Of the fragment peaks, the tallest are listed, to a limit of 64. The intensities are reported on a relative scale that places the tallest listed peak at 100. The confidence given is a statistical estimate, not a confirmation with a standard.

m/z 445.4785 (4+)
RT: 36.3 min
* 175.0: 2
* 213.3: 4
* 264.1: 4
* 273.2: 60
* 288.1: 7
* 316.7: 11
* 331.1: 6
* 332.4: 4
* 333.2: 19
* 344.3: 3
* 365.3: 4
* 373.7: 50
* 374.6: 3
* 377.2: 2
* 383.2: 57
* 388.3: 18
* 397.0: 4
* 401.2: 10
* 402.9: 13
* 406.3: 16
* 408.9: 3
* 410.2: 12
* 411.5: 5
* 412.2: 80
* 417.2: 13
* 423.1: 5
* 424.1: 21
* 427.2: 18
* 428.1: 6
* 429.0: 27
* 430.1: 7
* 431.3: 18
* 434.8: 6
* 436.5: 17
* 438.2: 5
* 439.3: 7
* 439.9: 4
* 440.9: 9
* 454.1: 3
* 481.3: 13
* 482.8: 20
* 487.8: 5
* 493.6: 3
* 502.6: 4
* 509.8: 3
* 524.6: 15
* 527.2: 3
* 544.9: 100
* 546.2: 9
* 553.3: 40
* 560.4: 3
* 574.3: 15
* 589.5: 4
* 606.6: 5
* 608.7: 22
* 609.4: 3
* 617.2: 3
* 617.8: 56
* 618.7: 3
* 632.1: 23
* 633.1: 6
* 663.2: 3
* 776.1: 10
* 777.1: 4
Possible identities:
#1 [+229.1629]-SHIAHWWSPDGTR (prob. 0.99)
Modifications: a TMT 6/10/11-plex tag on the N-terminus
Theoretical neutral mass: 1777.8851 Da
Backbone bonds with an ion: 7 of 12
Taxon: Mus musculus
Residues the ladder does not order: S1-H2, I3-H5, P9-D10, G11-T12
What each peak is:
ion	m/z
y1	175.0
y5++	273.2
y6++	316.7
y3	333.2
b7+++	383.2
b5++	388.3
b8+++	412.2
parent-H2O++++	440.9
b2	454.1
b6++	481.3
y8++	502.6
y5	544.9
b7++	574.3
b8-H2O++	608.7
b8++	617.8
y6	632.1
y6 isotope	633.1
y11++	663.2

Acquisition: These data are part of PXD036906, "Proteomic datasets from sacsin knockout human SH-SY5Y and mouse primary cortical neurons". The material is from Mus musculus. enzyme=trypsin. MS/MS fragmentation: CID. Expect fragment mass errors of up to 0.5 m/z.